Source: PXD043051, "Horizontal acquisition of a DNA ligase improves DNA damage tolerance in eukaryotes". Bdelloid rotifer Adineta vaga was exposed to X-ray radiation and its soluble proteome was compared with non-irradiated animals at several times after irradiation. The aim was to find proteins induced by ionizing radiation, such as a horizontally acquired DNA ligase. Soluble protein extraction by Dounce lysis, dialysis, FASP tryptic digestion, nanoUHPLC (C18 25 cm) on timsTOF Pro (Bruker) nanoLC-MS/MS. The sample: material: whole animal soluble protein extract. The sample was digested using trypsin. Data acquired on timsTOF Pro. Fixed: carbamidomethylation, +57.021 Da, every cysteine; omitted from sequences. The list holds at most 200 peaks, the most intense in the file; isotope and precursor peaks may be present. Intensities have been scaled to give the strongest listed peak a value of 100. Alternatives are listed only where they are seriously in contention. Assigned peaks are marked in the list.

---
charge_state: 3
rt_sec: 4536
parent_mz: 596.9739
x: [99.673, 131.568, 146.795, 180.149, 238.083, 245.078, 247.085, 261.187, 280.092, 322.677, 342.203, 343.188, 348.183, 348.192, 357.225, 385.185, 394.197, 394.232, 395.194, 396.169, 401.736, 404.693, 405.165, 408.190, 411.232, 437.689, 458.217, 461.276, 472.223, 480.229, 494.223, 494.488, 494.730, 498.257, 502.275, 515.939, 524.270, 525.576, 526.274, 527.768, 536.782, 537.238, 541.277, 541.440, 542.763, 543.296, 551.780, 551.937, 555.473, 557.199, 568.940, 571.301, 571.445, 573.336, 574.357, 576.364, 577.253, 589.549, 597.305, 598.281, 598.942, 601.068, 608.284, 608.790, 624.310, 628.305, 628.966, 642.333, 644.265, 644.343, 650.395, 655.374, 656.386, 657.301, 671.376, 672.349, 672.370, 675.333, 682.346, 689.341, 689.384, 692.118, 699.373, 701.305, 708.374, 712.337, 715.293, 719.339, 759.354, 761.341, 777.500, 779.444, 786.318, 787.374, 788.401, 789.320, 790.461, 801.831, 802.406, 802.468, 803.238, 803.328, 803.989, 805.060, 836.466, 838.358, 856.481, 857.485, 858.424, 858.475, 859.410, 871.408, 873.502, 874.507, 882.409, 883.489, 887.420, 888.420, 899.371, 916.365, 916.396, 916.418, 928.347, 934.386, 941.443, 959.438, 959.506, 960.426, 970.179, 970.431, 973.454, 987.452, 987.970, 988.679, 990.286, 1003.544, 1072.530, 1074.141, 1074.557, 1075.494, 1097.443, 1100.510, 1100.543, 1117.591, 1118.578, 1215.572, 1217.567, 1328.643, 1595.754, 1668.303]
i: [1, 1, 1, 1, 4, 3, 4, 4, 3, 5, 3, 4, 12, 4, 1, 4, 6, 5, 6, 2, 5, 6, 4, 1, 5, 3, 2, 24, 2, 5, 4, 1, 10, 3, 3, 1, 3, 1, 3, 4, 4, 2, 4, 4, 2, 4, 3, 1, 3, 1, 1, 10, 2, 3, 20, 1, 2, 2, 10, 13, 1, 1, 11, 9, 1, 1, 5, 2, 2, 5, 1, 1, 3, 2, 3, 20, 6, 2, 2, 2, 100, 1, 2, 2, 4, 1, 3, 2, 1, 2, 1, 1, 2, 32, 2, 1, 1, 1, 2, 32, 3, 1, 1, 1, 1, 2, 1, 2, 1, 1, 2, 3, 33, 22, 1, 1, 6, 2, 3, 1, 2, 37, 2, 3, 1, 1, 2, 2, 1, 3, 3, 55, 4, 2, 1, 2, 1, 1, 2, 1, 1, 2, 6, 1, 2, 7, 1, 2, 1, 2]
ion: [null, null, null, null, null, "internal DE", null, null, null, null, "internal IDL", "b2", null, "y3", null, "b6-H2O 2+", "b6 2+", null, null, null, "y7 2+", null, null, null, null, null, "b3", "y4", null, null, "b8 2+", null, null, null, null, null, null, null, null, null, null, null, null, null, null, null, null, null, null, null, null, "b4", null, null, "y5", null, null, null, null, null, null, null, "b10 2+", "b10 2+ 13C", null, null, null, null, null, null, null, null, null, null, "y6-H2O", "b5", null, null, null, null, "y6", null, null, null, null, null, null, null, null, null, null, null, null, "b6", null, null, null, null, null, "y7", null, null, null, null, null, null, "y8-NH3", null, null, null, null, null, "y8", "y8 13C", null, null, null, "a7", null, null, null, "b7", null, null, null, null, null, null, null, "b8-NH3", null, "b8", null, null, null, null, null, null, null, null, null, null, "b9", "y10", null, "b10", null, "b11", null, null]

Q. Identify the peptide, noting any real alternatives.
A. WRDITDEAIDLISNK
Certainty: 0.99